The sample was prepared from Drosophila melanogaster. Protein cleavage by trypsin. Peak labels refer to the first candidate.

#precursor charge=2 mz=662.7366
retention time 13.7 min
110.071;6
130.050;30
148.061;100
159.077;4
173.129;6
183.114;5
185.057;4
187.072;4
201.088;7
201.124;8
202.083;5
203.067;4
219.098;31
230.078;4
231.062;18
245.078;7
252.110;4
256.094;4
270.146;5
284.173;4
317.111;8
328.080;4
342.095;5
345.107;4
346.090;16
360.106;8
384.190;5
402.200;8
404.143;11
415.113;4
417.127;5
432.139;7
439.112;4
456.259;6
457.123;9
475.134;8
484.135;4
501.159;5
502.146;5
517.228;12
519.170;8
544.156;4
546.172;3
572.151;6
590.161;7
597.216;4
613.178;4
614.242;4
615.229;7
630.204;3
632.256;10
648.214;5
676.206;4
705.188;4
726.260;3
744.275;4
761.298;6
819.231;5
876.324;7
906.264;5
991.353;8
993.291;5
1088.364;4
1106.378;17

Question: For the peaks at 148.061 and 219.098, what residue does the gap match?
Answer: The gap is 71.037, which matches alanine (A), residue mass 71.037.

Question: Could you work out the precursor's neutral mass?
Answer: (m/z − 1.00728) × 2 = 1323.459 Da.

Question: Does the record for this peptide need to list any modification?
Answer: Nope.

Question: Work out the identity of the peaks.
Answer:
148.061 y1
219.098 y2
130.050 y1-H2O
231.062 int. DD
1106.378 b10
346.090 int. DDD
517.228 b5
404.143 int. SSND
632.256 b6
360.106 int. DDE
475.134 int. DDED
201.124 b2
317.111 int. SND
991.353 b9
402.200 b4
201.088 y2-H2O
432.139 int. SNDD
245.078 int. DE
615.229 b6-NH3
876.324 b8
173.129 a2
761.298 b7
417.127 int. DDDA
202.083 int. SN
270.146 b3-H2O
342.095 int. DDE-H2O
384.190 b4-H2O
183.114 b2-H2O
744.275 b7-NH3
1088.364 b10-H2O
159.077 int. DA-CO
203.067 int. DD-CO
345.107 int. NDD
230.078 int. ND
614.242 b6-H2O
187.072 int. DA
546.172 y5-H2O

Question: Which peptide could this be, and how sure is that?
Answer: ISSNDDEDDDAE
Chance of being right: 0.99
Not ruled out: none